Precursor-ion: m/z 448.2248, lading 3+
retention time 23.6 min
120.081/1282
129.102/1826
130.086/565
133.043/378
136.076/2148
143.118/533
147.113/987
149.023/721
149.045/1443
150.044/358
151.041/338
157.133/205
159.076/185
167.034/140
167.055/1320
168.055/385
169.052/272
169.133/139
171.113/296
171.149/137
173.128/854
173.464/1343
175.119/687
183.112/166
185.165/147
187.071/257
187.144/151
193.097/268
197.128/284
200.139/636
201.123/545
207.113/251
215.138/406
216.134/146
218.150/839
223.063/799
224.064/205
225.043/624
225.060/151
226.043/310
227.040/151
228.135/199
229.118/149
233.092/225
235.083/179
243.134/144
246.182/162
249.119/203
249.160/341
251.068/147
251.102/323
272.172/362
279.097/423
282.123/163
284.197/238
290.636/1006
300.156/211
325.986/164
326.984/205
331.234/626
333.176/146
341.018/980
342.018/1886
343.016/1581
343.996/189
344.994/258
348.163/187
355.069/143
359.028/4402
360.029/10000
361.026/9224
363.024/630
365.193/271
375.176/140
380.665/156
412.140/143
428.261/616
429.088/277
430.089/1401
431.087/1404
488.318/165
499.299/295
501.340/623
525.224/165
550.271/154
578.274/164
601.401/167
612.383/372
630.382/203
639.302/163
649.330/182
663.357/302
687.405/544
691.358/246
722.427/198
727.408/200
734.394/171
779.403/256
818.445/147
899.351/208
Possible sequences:
#1 LNHC[Carbamidomethyl]MGEGLLAK (prob. 90%)
Modifications: carbamidomethylation on C4
Molecular formula: C56H95N17O17S2
Matched intensity: 13%
Cleavages seen: 10 of 11
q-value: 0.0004
Measured neutral mass: 1341.653 Da
Residues the ladder does not order: L1-N2
Peaks accounted for:
m/z 147.113: y(1)
m/z 218.150: y(2)
m/z 331.234: y(3)
m/z 501.340: y(5)
m/z 630.382: y(6)
m/z 687.405: y(7)
m/z 818.445: y(8)
m/z 228.135: b(2)
m/z 365.193: b(3)
m/z 525.224: b(4)
m/z 899.351: b(8)
m/z 129.102: y(1)-H2O
m/z 130.086: y(1)-NH3
m/z 201.123: y(2)-NH3
m/z 348.163: b(3)-NH3
m/z 200.139: a(2)
m/z 133.043: immonium C(cam)

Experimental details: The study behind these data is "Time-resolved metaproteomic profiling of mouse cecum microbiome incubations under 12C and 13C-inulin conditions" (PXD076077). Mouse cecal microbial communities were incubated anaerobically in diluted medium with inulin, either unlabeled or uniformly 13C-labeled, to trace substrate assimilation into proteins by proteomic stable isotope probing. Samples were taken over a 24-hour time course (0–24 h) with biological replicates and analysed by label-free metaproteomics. Digestion enzyme: trypsin. Tandem mass spectra were obtained on Orbitrap Fusion by means of HCD fragmentation.